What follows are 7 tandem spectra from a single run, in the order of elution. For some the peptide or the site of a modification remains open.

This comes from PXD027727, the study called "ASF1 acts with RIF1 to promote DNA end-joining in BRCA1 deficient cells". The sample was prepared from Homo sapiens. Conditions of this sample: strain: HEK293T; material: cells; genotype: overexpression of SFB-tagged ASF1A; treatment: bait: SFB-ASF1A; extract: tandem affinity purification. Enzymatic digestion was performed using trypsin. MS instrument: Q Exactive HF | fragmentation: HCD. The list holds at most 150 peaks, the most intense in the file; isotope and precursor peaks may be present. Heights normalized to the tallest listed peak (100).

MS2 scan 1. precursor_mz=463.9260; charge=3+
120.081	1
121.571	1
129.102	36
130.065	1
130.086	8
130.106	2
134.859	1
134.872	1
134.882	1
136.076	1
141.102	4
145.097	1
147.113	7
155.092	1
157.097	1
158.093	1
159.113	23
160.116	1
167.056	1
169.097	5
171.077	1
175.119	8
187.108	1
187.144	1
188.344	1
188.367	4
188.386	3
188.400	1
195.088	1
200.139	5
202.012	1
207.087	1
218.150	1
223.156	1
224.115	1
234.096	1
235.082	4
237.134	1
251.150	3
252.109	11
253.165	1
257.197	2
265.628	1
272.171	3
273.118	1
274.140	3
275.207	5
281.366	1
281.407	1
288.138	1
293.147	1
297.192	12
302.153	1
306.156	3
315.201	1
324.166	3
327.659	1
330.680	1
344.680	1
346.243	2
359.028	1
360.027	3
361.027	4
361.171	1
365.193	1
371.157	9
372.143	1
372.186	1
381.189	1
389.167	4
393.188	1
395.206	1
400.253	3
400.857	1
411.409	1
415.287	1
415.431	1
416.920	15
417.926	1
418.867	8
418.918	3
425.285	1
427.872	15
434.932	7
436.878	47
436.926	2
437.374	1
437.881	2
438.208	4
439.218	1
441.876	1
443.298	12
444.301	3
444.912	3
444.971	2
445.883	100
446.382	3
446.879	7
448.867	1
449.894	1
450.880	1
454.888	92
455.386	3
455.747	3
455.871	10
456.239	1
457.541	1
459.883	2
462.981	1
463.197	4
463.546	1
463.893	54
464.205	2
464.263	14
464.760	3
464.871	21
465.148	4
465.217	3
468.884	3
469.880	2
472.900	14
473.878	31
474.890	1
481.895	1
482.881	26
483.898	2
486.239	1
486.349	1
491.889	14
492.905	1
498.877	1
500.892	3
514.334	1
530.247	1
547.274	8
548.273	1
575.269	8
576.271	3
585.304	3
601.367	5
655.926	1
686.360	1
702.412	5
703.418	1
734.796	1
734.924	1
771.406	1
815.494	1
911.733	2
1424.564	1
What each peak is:
ion	m/z
y1-18	129.102
y1-17	130.086
y1-18 M+1	130.106
y1	147.113
a2	159.113
a2 M+1	160.116
b2-18	169.097
b2	187.108
y2-18	257.197
y2	275.207
b5^2	288.138
b3-18	306.156
b3	324.166
b6^2	344.680
y3	346.243
b7^2	395.206
y4-18	425.285
b4	438.208
y4	443.298
y4 M+1	444.301
y5	514.334
a5	547.274
a5 M+1	548.273
b5	575.269
b5 M+1	576.271
y6	601.367
y7	702.412
y7 M+1	703.418
y8	815.494
Match: SVHNHLTSAPAKK
Posterior probability: 0.90
Not ruled out: -

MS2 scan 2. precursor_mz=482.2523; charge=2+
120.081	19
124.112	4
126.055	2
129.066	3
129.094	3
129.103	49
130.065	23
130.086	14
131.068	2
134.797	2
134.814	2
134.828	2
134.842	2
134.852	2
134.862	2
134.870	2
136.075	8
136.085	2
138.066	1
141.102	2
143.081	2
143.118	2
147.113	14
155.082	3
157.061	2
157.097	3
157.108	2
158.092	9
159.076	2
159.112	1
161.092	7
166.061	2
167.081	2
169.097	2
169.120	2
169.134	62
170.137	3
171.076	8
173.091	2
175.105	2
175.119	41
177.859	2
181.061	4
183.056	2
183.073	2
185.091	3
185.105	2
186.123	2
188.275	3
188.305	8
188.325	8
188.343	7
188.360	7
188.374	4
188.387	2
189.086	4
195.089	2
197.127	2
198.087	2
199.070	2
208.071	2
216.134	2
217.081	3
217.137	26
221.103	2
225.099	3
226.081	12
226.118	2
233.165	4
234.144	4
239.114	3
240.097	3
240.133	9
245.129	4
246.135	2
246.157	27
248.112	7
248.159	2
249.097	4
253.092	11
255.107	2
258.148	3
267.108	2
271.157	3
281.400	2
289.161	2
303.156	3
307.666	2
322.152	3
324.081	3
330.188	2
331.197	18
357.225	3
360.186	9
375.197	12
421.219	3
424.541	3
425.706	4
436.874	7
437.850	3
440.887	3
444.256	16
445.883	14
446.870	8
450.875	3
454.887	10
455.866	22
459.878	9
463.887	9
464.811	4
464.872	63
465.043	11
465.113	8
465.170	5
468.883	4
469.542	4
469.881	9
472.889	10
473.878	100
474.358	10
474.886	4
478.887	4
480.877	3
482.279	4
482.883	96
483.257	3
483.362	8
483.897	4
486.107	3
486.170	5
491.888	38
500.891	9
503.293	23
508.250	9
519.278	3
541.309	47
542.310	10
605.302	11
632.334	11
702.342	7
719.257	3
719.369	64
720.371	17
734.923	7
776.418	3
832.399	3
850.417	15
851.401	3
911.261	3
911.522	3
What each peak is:
ion	m/z
y1-18	157.108
y1-17	158.092
y1	175.119
a2	217.137
b2	245.129
y2	246.157
y5-18^2	307.666
y6^2	360.186
y3	375.197
y7^2	425.706
y4	503.293
y5	632.334
y6-17	702.342
y6	719.369
y6 M+1	720.371
y7-18	832.399
y7	850.417
Match: LMSEKEAR
Posterior probability: 0.99
Not ruled out: -

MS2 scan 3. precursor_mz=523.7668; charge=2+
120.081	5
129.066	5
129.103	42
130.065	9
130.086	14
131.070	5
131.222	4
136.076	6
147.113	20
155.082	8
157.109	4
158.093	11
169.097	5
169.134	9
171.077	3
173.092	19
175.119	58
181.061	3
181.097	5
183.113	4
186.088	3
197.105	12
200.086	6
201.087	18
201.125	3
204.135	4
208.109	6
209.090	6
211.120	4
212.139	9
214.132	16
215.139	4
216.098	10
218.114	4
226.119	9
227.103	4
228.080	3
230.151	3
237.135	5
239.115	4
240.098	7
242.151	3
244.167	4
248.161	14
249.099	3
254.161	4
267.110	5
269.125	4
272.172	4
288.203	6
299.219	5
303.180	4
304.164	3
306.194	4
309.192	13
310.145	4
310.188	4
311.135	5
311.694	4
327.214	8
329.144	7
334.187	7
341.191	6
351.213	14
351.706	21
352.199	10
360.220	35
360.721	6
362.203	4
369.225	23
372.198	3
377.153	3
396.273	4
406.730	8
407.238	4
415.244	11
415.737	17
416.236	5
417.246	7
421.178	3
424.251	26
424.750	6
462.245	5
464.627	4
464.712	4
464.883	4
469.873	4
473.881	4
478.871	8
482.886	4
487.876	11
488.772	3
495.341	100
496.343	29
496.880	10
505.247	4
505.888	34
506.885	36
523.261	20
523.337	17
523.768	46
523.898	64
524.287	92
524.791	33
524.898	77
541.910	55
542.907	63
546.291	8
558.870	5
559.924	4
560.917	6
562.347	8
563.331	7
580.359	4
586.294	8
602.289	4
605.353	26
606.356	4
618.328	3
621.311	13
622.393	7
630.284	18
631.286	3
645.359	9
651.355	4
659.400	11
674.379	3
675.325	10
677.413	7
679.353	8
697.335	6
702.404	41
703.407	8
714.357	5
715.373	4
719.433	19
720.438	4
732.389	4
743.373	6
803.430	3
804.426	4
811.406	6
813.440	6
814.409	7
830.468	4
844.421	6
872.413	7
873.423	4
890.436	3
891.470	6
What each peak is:
ion	m/z
y1-18	157.109
y1-17	158.093
y1	175.119
y2	304.164
y3	417.246
p^2	523.768
y4	546.291
a5	602.289
b5	630.284
b5 M+1	631.286
a6	715.373
b6	743.373
a7	844.421
b7	872.413
b7 M+1	873.423
y7	890.436
Match: RTQDELER
Posterior probability: 0.45
Not ruled out: RTQDEIER [0.45]
The sequence fits with Ile and with Leu.
Further peaks fit a co-eluting peptide: AEQPPRPPR (2+, m/z 524.29): b2 201.087, y2 272.172, b3 329.144, y3 369.225, b6 679.353, y6 719.433

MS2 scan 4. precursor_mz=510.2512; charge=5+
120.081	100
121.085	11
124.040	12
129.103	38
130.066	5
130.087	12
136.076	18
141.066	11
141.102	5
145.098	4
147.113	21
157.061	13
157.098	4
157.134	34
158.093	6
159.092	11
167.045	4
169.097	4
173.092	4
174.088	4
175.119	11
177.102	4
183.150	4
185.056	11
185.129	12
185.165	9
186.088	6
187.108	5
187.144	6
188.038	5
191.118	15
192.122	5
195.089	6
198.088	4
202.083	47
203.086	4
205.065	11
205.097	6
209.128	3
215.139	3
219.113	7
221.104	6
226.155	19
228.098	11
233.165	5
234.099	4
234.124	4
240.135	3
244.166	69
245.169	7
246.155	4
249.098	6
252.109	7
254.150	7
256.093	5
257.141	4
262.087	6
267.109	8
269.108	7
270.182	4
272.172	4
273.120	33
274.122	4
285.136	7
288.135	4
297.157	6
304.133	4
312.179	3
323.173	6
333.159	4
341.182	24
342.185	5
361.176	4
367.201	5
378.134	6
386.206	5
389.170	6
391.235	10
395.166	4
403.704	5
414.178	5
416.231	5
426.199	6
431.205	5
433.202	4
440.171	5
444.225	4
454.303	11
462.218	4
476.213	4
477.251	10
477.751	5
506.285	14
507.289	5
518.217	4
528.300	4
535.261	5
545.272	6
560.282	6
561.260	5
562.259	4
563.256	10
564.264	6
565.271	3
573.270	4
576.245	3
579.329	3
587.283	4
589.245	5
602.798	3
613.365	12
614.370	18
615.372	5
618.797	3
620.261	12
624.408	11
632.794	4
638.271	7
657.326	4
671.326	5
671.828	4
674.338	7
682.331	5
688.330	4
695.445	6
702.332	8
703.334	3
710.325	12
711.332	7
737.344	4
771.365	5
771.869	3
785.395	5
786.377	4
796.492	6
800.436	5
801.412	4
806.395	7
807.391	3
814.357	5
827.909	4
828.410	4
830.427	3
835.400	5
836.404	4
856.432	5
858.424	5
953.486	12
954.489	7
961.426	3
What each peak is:
ion	m/z
imm. F	120.081
imm. F M+1	121.085
y1-18	129.103
y1-17	130.087
y1	147.113
a2	174.088
b2-17	185.056
b2	202.083
b2 M+1	203.086
y2-18	226.155
y2	244.166
y2 M+1	245.169
internal HGG	252.109
b3-17	256.093
internal GM(+15.99)G	262.087
internal GVL	270.182
b3	273.120
b3 M+1	274.122
internal PAQ	297.157
internal M(+15.99)GV	304.133
b4	386.206
internal HGGH	389.170
y3	391.235
internal QEH	395.166
internal EHF	414.178
internal PAQE	426.199
y8^2	477.251
y8^2 M+1	477.751
internal PAQEH	563.256
internal PAQEH M+1	564.264
internal PAQEH M+2	565.271
b6-17	573.270
y11^2	602.798
y12^2	671.326
y12^2 M+1	671.828
internal PAQEHF	710.325
internal PAQEHF M+1	711.332
y14^2	771.365
y14^2 M+1	771.869
y6	785.395
y15^2	827.909
y15^2 M+1	828.410
y7	856.432
y8	953.486
y8 M+1	954.489
Match: SNAIFGM(+15.99)GVLAEHGGHPAQEHFPK
Posterior probability: 0.90
Not ruled out: -

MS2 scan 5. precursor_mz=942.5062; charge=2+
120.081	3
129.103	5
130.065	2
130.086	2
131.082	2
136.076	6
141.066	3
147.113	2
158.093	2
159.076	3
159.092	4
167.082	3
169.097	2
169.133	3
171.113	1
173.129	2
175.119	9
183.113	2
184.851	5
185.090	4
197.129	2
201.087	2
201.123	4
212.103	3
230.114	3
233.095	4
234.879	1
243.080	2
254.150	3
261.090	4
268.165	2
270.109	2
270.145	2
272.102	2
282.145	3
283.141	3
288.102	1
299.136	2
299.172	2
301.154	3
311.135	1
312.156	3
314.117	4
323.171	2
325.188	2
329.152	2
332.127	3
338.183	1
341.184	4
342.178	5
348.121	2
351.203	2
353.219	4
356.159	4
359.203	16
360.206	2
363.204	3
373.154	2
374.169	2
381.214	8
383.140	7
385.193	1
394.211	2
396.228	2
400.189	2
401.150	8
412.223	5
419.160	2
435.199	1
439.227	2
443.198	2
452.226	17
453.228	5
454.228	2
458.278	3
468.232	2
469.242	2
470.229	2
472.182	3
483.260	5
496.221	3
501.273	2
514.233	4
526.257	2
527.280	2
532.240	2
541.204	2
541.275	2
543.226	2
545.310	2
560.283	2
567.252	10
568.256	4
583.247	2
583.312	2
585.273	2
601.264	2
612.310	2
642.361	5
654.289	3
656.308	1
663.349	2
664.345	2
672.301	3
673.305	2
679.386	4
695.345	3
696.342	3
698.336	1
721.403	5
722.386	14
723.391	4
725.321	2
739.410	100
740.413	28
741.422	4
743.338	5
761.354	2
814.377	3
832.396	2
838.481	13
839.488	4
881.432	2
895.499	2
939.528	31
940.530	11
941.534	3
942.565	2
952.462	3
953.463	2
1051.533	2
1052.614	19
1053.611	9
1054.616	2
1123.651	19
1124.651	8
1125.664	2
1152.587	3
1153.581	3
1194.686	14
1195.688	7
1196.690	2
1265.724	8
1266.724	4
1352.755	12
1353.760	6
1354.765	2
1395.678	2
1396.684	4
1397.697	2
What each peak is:
ion	m/z
internal AS-28	131.082
internal AS-18	141.066
y1-17	158.093
internal AS	159.076
internal VP-28	169.133
internal SL-28	173.129
y1	175.119
internal SL-18	183.113
internal VP	197.129
internal SL	201.123
internal SAA-18	212.103
internal SAA	230.114
a2	233.095
b2-18	243.080
b2	261.090
internal PPS	282.145
internal SAAA	301.154
b3-18	314.117
b3	332.127
y3-17	342.178
y3	359.203
y3 M+1	360.206
internal VPPS	381.214
b4-18	401.150
b4	419.160
y4	458.278
b5-18	514.233
b5	532.240
y5	545.310
b6-18	601.264
y6	642.361
b7-18	672.301
b7-18 M+1	673.305
y7-18	721.403
y7-17	722.386
y7-17 M+1	723.391
y7	739.410
y7 M+1	740.413
y7 M+2	741.422
b8-18	743.338
b8	761.354
b9-18	814.377
b9	832.396
y8	838.481
y8 M+1	839.488
y9	939.528
y9 M+1	940.530
y9 M+2	941.534
y10	1052.614
y10 M+1	1053.611
y10 M+2	1054.616
y11	1123.651
y11 M+1	1124.651
y11 M+2	1125.664
y12	1194.686
y12 M+1	1195.688
y12 M+2	1196.690
y13	1265.724
y13 M+1	1266.724
y14	1352.755
y14 M+1	1353.760
y14 M+2	1354.765
Match: EMASLSAAAITVPPSVPSR
Posterior probability: 0.99
Not ruled out: -

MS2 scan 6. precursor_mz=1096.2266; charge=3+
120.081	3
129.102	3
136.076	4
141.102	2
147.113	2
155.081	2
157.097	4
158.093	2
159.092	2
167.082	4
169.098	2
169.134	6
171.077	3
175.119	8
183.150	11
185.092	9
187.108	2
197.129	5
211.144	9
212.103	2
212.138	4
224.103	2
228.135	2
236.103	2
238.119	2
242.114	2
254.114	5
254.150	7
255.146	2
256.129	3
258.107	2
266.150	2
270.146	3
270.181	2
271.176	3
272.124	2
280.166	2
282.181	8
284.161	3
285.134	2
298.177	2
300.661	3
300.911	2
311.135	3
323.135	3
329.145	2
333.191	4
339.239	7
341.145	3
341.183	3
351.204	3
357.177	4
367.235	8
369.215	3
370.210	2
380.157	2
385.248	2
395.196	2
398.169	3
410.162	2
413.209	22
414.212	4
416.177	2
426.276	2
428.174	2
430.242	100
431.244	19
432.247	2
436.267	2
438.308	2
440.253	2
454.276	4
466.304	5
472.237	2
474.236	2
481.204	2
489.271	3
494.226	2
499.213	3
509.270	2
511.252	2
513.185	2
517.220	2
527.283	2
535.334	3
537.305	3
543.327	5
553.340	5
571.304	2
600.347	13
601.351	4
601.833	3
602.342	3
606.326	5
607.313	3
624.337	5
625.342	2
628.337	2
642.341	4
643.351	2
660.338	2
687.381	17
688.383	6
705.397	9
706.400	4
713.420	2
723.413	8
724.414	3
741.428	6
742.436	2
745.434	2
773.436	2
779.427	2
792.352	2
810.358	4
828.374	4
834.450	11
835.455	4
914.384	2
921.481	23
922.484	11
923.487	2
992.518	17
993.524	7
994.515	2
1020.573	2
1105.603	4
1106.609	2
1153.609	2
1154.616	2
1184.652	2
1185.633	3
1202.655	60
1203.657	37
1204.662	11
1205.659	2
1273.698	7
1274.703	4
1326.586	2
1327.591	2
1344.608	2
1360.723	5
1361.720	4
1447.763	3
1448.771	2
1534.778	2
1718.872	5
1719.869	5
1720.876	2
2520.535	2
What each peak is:
ion	m/z
imm. F	120.081
internal VG-28	129.102
internal PG	155.081
internal VG	157.097
y1-17	158.093
internal SP-18	167.082
b2-18	169.098
internal PV-28	169.134
y1	175.119
internal LP-28	183.150
internal SP	185.092
b2	187.108
internal PV	197.129
internal LP	211.144
internal PSG-18	224.103
internal SAP-18	238.119
internal PSG	242.114
internal SSP-18	254.114
internal PVG	254.150
internal SAP	256.129
internal SPV-18	266.150
b3-18	270.146
internal VGL	270.181
internal SSP	272.124
internal LPS-18	280.166
internal APL	282.181
internal SPV	284.161
internal LPS	298.177
internal PSGS	329.145
y3	333.191
internal SPVG	341.183
b4-18	357.177
internal PVGL	367.235
internal SAPL	369.215
internal PSGSS	416.177
y4	430.242
y4 M+1	431.244
y4 M+2	432.247
b5	472.237
y5	543.327
b6	571.304
y6	600.347
y6 M+1	601.351
y12^2	601.833
b7	628.337
y7	687.381
y7 M+1	688.383
b8-18	723.413
b8-18 M+1	724.414
y8	834.450
y8 M+1	835.455
y9	921.481
y9 M+1	922.484
y9 M+2	923.487
y10	992.518
y10 M+1	993.524
b11-18	1020.573
y11	1105.603
y11 M+1	1106.609
b12	1153.609
b12 M+1	1154.616
y12-18	1184.652
y12-17	1185.633
y12	1202.655
y12 M+1	1203.657
y12 M+2	1204.662
y12 M+3	1205.659
y13	1273.698
y13 M+1	1274.703
y14	1360.723
y14 M+1	1361.720
y15	1447.763
y15 M+1	1448.771
y16	1534.778
y18	1718.872
y18 M+1	1719.869
y18 M+2	1720.876
Match: VSTSPVGLPSIDPSGSSPSSSSAPLASFSGIPGTR
Posterior probability: 0.99
Not ruled out: -

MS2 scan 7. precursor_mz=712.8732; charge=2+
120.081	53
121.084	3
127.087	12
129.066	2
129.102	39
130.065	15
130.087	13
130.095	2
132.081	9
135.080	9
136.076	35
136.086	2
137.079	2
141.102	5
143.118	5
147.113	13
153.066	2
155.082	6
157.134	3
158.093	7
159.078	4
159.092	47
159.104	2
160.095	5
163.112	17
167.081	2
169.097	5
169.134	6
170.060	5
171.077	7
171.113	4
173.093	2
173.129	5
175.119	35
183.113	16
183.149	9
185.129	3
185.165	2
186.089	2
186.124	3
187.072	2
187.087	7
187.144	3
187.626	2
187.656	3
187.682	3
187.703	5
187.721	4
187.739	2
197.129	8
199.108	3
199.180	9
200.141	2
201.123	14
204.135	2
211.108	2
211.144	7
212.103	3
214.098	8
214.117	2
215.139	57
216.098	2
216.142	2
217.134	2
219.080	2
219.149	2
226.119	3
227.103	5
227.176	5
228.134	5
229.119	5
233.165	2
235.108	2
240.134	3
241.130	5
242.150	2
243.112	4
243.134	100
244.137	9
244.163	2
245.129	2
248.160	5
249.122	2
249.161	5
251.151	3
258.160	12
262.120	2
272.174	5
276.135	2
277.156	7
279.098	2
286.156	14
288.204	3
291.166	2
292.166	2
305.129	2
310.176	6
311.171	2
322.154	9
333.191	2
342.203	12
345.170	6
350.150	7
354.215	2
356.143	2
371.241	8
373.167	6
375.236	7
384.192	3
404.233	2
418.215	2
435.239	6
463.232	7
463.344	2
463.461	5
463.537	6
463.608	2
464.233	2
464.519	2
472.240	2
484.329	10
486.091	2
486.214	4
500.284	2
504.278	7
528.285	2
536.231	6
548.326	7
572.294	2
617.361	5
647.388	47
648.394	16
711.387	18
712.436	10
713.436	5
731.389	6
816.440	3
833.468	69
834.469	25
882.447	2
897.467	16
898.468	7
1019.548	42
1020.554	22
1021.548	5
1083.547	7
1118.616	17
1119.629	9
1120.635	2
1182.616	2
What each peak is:
ion	m/z
imm. Y	136.076
imm. Y M+1	137.079
y1-17	158.093
imm. W	159.092
imm. W M+1	160.095
y1	175.119
a2	215.139
a2 M+1	216.142
b2	243.134
b2 M+1	244.137
y2-17	305.129
y2	322.154
b3	342.203
y3-64	371.241
y3-17	418.215
y3	435.239
internal WYL	463.232
a4	500.284
b4	528.285
internal WWY	536.231
y4	548.326
y5-64	647.388
y5-64 M+1	648.394
y6-64	833.468
y6-64 M+1	834.469
y6	897.467
y6 M+1	898.468
y7-64	1019.548
y7-64 M+1	1020.554
y7-64 M+2	1021.548
y7	1083.547
y8-64	1118.616
y8-64 M+1	1119.629
y8-64 M+2	1120.635
y8	1182.616
Match: LEVWWYLLM(+15.99)R
Posterior probability: 0.99
Not ruled out: -